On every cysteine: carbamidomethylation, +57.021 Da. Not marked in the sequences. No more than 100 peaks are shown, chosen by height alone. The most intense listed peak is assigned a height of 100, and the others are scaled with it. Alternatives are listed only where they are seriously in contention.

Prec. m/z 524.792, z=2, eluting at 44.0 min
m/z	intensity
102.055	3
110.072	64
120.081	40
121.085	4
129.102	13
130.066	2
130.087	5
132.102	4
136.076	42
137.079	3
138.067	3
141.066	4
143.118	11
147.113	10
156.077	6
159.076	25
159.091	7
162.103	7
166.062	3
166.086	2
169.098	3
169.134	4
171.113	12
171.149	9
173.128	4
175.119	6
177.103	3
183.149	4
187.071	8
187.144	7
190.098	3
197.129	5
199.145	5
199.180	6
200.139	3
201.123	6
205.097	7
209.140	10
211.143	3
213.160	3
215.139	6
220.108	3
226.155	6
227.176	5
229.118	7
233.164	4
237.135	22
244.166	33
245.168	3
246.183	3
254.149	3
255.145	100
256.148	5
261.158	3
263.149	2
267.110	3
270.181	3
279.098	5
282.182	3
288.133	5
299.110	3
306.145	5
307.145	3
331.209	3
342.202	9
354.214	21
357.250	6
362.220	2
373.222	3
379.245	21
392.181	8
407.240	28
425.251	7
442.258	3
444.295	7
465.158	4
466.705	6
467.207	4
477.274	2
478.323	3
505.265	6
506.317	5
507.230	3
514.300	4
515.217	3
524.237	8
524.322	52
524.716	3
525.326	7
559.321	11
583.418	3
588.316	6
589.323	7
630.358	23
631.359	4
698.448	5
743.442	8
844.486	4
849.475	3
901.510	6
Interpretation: FGTLADIVGR
ID confidence: almost certain, 99%
Modifications: none
Molecular formula: C47H77N13O14
Share of listed intensity explained: 15%
Cleavages seen: 8 of 9
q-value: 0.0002
Taxon: Saccharomyces cerevisiae
Observed mass: 1047.569 Da
Specificity: one end was not made by the enzyme
Order not fixed by the main ion series: V8-G9
Labelled peaks: 120.081 imm. F, 121.085 imm. F 13C, 175.119 y1, 177.103 a2, 205.097 b2, 288.133 b3-H2O, 306.145 b3, 331.209 y3, 442.258 y9-H2O 2+, 444.295 y4, 559.321 y5, 630.358 y6, 631.359 y6 13C, 743.442 y7, 844.486 y8, 901.510 y9

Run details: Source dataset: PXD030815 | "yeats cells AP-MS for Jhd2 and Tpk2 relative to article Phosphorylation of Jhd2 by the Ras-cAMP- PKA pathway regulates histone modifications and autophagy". The material is from Saccharomyces cerevisiae. Experimental condition: material: affinity-purified protein complexes from cell lysate; medium: YPD rich medium; time: grown to OD600 1.0; extract: anti-FLAG or IgG bead affinity purification, on-bead trypsin digest. Digestion enzyme: trypsin. For these measurements the instrument was Q Exactive HF and fragmentation was done by HCD.